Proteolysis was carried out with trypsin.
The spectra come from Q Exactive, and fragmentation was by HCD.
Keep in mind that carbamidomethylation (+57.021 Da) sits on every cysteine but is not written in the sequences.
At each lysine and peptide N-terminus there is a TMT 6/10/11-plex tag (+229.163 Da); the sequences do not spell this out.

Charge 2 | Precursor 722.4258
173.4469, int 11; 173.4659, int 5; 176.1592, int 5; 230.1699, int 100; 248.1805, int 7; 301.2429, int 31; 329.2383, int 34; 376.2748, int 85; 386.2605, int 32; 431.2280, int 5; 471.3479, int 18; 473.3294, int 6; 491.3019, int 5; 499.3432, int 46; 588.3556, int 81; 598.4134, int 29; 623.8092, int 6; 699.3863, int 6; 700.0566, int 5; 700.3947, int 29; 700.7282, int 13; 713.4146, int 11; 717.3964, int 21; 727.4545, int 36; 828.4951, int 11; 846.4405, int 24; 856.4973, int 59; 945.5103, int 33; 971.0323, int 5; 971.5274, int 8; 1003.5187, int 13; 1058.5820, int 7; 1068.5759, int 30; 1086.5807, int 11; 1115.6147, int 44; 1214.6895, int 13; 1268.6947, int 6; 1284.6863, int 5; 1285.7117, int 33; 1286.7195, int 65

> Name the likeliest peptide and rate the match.
VGIVEEPDK
Assignment confidence: firm, 99%

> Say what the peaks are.
230.1699 (tag ion), 301.2429 (a1), 329.2383 (b1), 376.2748 (y1), 386.2605 (b2), 471.3479 (a3), 491.3019 (y2), 499.3432 (b3), 588.3556 (y3), 598.4134 (b4), 699.3863 (y4-H2O), 713.4146 (precursor-H2O²⁺), 717.3964 (y4), 727.4545 (b5), 846.4405 (y5), 856.4973 (b6), 945.5103 (y6), 1068.5759 (b8), 1115.6147 (y8)

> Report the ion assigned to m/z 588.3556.
Peak at m/z 588.3556, assigned y3: the last 3 residues (PDK), charge 1+.

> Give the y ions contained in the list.
y1, y2, y3, y4, y5, y6 and y8.

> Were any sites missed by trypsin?
It has none.

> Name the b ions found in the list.
b1, b2, b3, b4, b5, b6 and b8.